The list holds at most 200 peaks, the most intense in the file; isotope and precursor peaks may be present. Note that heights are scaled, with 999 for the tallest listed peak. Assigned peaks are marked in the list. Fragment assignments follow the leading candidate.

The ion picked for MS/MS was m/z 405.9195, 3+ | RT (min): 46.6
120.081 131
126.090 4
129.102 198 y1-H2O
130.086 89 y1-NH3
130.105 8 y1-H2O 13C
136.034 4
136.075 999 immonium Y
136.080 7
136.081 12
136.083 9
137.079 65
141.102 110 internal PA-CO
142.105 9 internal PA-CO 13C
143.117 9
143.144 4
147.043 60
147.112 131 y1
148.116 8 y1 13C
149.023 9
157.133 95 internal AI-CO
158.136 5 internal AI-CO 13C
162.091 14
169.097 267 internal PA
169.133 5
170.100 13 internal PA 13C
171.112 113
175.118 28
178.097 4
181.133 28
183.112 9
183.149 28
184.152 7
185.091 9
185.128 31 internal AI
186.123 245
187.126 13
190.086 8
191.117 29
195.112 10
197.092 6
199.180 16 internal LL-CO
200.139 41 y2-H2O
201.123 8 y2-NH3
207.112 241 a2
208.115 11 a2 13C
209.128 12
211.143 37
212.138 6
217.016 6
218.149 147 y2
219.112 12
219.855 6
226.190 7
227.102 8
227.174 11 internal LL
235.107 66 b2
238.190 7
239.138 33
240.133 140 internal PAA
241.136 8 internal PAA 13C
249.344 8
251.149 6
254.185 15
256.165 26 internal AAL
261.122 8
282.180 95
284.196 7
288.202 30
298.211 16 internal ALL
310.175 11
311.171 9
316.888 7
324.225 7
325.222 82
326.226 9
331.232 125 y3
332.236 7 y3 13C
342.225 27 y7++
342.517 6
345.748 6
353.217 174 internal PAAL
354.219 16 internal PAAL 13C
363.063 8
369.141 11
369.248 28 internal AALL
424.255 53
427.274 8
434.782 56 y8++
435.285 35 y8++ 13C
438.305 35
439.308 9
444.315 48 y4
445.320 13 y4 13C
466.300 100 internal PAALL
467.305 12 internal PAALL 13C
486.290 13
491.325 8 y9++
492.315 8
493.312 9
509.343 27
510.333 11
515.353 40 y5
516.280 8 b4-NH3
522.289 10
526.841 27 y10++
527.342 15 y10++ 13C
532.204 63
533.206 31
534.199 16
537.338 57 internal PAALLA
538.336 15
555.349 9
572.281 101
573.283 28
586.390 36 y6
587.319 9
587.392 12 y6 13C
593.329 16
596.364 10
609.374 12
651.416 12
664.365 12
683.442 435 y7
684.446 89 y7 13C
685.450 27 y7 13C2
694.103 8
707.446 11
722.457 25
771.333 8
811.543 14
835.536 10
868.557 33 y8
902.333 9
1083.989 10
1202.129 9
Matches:
1. YAIK(cam)PAALLAK 0.90
Modified residues: carbamidomethylation on K4
Theoretical neutral mass: 1214.7387 Da
Precursor mass error: -1.7 ppm
Backbone bonds with an ion: 10 of 10
Source protein: Dolichyl-diphosphooligosaccharide--protein glycosyltransferase subunit STT3 (STT3, P39007)
Protein positions: 438-448
Neutral mass: 1214.737 Da
Residues the ladder does not order: none

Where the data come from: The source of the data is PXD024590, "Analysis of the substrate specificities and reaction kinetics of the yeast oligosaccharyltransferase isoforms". Derived from Saccharomyces cerevisiae. The study compares the two isoforms of the yeast oligosaccharyltransferase complex, containing either Ost3p or Ost6p, purified from engineered strains that express only one isoform. Mass spectrometry of the purified complexes measured glycosylation site occupancy (after EndoH treatment) and site-specific glycan profiles on the complex glycoproteins Stt3p, Wbp1p and Ost1p. Kinetic assays with synthetic peptides and lipid-linked oligosaccharides were done separately by UPLC. For digestion, trypsin was used. Measured on Q Exactive (HCD).